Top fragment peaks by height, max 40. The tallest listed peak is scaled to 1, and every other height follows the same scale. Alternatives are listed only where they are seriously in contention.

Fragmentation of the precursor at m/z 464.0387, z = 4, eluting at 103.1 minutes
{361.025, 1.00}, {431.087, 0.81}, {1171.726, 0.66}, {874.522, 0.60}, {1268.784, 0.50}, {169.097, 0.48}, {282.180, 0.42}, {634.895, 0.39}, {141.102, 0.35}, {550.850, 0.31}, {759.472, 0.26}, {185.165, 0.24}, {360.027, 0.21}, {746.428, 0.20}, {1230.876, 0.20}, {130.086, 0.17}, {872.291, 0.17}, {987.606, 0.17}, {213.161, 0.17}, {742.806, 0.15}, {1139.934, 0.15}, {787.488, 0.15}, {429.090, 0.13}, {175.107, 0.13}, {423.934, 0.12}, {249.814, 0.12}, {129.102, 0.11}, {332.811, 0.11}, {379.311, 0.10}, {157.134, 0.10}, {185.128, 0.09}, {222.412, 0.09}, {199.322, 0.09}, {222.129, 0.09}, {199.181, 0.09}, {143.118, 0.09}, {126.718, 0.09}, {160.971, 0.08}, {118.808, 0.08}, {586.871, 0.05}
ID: VLTTGLPALISWIK(+57.02)RK, probability 35%
Observed mass: 1852.126 Da
Marked peaks: 787.488 (y(5)), 874.522 (y(6)), 987.606 (y(7)), 550.850 (y(8)^2+), 1171.726 (y(9)), 1268.784 (y(10)), 634.895 (y(10)^2+), 213.161 (b(2)), 129.102 (y(1)-18), 130.086 (y(1)-17), 185.165 (a(2)), 282.180 (internal-LPA)

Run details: The origin of the sample is Apis mellifera. Sample conditions: material: crude venom. Proteolysis was carried out with trypsin. What were the spectra measured on? Q Exactive HF-X.